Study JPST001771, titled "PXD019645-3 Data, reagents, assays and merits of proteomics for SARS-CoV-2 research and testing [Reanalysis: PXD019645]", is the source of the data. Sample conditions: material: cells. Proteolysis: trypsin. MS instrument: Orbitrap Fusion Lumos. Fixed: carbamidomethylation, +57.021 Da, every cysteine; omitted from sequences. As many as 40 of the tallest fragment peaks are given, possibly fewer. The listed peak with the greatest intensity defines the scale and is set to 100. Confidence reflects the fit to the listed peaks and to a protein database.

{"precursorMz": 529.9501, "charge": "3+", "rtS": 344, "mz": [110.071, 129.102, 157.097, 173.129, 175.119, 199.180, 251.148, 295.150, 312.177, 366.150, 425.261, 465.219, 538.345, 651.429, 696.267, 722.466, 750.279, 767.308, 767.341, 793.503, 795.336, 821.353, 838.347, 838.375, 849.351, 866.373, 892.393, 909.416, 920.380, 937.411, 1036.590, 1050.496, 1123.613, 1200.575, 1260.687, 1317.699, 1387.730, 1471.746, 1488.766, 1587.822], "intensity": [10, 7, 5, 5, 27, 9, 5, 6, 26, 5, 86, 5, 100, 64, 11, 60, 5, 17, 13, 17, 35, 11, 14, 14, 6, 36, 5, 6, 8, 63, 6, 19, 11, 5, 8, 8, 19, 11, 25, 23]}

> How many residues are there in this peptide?
Peptide length = 15 residues.

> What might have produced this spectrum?
VGNGHSNEAALILHR (0.99)

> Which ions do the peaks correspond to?
175.12 (y(1)), 312.18 (y(2)), 425.26 (y(3)), 538.35 (y(4)), 651.43 (y(5)), 722.47 (y(6)), 793.50 (y(7)), 1036.59 (y(9)), 1123.61 (y(10)), 1260.69 (y(11)), 1317.70 (y(12)), 1488.77 (y(14)), 157.10 (b(2)), 465.22 (b(5)), 795.34 (b(8)), 866.37 (b(9)), 937.41 (b(10)), 1050.50 (b(11)), 295.15 (y(2)-NH3), 1471.75 (y(14)-NH3), 849.35 (b(9)-NH3), 920.38 (b(10)-NH3), 129.10 (a(2)), 767.34 (a(8)), 838.38 (a(9)), 909.42 (a(10)), 1587.82 (parent), 251.15 (int(LH)), 366.15 (int(GNGH)), 110.07 (imm. H)

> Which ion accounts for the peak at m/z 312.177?
The peak at m/z 312.177 belongs to y(2), i.e. the last 2 residues (HR), charge 1+.